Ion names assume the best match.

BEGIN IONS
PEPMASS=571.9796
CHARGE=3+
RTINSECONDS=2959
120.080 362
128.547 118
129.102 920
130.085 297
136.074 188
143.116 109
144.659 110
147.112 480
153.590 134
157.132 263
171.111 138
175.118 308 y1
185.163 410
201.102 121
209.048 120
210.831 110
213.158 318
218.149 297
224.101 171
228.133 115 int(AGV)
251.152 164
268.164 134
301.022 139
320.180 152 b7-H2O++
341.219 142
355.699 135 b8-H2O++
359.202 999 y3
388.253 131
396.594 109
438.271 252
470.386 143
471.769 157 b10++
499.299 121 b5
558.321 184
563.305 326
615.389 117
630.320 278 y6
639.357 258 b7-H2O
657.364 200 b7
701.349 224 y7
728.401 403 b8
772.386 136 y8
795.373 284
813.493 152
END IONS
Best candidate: RATAVASALTAAGVDPSR
ID confidence: probable
Mass error: +0.0 ppm; Matched intensity: 33%; Cleavages seen: 8 of 17

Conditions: The sample comes from Nitrospira moscoviensis. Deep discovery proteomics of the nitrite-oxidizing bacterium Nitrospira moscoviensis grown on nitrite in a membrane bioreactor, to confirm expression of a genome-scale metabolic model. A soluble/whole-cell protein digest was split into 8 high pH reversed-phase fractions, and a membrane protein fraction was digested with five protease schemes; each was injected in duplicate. Proteins were digested with trypsin. The data come from Q Exactive.